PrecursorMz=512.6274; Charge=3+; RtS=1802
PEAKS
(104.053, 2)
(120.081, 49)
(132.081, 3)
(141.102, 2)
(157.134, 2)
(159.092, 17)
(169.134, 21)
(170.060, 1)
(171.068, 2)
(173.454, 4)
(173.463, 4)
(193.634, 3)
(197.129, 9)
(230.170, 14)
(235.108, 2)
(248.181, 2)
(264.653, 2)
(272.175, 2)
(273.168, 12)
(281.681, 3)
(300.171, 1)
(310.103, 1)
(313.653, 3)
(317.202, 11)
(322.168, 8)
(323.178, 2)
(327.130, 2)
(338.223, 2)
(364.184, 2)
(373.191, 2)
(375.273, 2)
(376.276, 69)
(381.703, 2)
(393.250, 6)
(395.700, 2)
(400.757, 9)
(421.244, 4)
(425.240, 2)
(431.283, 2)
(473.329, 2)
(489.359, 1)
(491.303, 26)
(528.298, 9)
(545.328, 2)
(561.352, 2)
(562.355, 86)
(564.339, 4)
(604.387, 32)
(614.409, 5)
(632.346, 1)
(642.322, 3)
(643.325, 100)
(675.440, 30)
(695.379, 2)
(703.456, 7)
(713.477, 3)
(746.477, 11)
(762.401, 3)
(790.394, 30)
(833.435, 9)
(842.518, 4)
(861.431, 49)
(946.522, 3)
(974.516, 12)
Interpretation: (+229.16)-SPNDFALWK(+229.16) [99%]
PTMs: a TMT 6/10/11-plex tag on the N-terminus and a TMT 6/10/11-plex tag on K9; Elemental formula: C67[13C]8H112N14[15N]2O18; Matched intensity: 73%; Backbone bonds with an ion: 7 of 8; Observed mass: 1534.860 Da; Residues the ladder does not order: P2-N3
Annotation: imm(F) at 120.081; imm(W) at 159.092; cleaved tag at 230.170; internal LW-CO at 272.175; y2-NH3++ at 273.168; y2++ at 281.681; internal LW at 300.171; b1+ at 317.202; internal PND at 327.130; y3++ at 338.223; y1+ at 376.276; b3+ at 528.298; y2-NH3+ at 545.328; y2+ at 562.355; b4+ at 643.325; y3+ at 675.440; y4+ at 746.477; a5+ at 762.401; b5+ at 790.394; a6+ at 833.435; b6+ at 861.431; a7+ at 946.522; b7+ at 974.516

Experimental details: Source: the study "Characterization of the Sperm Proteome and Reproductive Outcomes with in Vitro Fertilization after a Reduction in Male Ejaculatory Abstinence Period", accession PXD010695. Derived from Homo sapiens. Recorded for this sample: material: sperm from semen; clinical group: normal. Proteolysis: trypsin. Instrument: Orbitrap Fusion, HCD.